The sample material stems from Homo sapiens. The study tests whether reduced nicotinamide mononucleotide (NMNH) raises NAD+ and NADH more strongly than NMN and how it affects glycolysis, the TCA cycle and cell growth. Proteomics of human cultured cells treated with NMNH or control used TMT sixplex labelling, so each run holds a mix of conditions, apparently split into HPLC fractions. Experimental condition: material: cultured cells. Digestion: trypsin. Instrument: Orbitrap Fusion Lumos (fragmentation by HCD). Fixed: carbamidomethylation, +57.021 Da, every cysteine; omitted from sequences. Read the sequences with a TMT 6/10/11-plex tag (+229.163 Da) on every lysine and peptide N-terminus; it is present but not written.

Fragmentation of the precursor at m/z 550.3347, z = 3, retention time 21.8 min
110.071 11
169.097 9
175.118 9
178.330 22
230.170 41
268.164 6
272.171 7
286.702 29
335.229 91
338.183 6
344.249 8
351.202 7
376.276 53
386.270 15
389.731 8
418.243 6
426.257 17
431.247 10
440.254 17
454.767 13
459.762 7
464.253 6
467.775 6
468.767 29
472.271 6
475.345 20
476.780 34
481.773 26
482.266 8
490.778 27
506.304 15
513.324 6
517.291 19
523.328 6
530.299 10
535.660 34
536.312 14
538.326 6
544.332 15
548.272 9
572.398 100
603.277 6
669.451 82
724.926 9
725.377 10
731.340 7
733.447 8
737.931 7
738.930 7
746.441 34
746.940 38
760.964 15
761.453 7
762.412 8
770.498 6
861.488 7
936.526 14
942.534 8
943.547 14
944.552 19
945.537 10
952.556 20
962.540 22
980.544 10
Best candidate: RHPTGTTPPVK, 0.99
Modifications: only the fixed ones
Precursor mass error: -0.2 ppm
Intensity explained: 56%
Bond coverage: 8 of 10
Organism: Homo sapiens
Observed mass: 1647.982 Da
Residues whose order the peaks leave open: P3-G5
Fragment annotation: {"y3": 572.398, "y4++": 335.229, "y4": 669.451, "y1": 376.276, "whole tag": 230.170, "y3++": 286.702, "b7++": 490.778, "b7-H2O++": 481.773, "b7-H2O": 962.540, "a7": 952.556, "y2": 475.345, "b6++": 440.254, "precursor-H2O+++": 544.332, "b2-NH3": 506.304, "b1": 386.270, "immonium H": 110.071, "b6-H2O++": 431.247, "b7": 980.544, "b8-H2O++": 530.299, "b7-NH3++": 482.266, "b5++": 389.731, "b6-H2O": 861.488, "b2": 523.328, "y5": 770.498}